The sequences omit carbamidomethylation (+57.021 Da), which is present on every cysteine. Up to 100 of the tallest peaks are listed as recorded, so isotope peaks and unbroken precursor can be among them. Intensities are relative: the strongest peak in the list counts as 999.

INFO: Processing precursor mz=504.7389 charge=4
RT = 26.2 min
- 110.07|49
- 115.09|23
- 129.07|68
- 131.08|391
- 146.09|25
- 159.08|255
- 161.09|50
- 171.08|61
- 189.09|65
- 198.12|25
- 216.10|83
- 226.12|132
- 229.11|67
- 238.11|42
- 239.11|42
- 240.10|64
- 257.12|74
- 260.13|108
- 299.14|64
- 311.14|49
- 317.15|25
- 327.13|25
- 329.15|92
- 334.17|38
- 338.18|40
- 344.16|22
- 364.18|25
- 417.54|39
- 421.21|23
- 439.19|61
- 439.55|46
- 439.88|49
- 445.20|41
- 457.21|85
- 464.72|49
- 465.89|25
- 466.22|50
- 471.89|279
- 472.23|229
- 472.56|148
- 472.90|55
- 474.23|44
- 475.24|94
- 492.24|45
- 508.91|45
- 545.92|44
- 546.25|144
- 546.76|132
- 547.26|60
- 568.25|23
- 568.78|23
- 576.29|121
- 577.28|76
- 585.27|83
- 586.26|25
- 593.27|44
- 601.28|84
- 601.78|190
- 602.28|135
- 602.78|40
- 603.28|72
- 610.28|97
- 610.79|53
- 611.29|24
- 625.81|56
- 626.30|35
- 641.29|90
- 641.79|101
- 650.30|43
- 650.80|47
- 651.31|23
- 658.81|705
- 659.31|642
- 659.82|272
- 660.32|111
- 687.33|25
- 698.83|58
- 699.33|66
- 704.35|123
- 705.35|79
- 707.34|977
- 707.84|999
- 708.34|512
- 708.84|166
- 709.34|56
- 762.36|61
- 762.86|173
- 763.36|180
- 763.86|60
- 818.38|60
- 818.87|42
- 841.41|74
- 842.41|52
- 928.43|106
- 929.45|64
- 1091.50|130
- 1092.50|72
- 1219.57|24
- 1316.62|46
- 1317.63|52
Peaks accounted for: [(338.18, "y2 +RY"), (475.24, "y3 +H"), (576.29, "y4 +T"), (704.35, "y5 +Q"), (841.41, "y6 +H"), (421.21, "y6 2+"), (928.43, "y7 +S"), (464.72, "y7 2+"), (1091.50, "y8 +Y"), (546.25, "y8 2+"), (1219.57, "y9 +Q"), (610.28, "y9 2+"), (1316.62, "y10 +P"), (658.81, "y10 2+"), (439.55, "y10 3+"), (707.34, "y11 2+ +P"), (471.89, "y11 3+"), (159.08, "b2 +SA"), (260.13, "b3 +T"), (601.28, "y9-H2O 2+"), (601.78, "y9-NH3 2+"), (650.30, "y10-NH3 2+"), (698.83, "y11-NH3 2+"), (762.86, "y12-NH3 2+"), (329.15, "b4-H2O"), (457.21, "b5-H2O"), (585.27, "b6-H2O"), (131.08, "a2"), (161.09, "internal TS-CO"), (171.08, "internal TS-H2O"), (189.09, "internal TS"), (198.12, "internal QP-CO"), (216.10, "internal SQ"), (226.12, "internal QP"), (239.11, "internal TH"), (257.12, "internal QQ"), (299.14, "internal TSQ-H2O"), (317.15, "internal TSQ"), (344.16, "internal SQQ"), (445.20, "internal TSQQ"), (110.07, "imm(H)"), (439.88, "y10 3+ iso1"), (472.23, "y11 3+ iso1"), (472.56, "y11 3+ iso2"), (472.90, "y11 3+ iso3"), (546.76, "y8 2+ iso1"), (547.26, "y8 2+ iso2"), (586.26, "b6-H2O iso1"), (602.28, "y9-NH3 2+ iso1"), (602.78, "y9-NH3 2+ iso2"), (610.79, "y9 2+ iso1"), (611.29, "y9 2+ iso2"), (650.80, "y10-NH3 2+ iso1"), (659.31, "y10 2+ iso1"), (659.82, "y10 2+ iso2"), (660.32, "y10 2+ iso3"), (699.33, "y11-NH3 2+ iso1"), (705.35, "y5 iso1"), (707.84, "y11 2+ iso1"), (708.34, "y11 2+ iso2"), (708.84, "y11 2+ iso3"), (763.36, "y12-NH3 2+ iso1"), (763.86, "y12-NH3 2+ iso2"), (842.41, "y6 iso1"), (1092.50, "y8 iso1"), (1317.63, "y10 iso1")]
Proposed peptide: SATSQQPPQYSHQTHRY - 0.99
Error: +1.0 ppm; Share of listed intensity explained: 86%; Backbone bonds with an ion: 12 of 16; Source protein: Cyclin-dependent kinase 8 (CDK8, P49336); Position in protein: 448-464; Organism: Homo sapiens; Neutral mass: 2014.926 Da; Order not fixed by the main ion series: S1-A2, S4-Q6, R16-Y17

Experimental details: Derived from Homo sapiens. Ion dissociation was performed by HCD.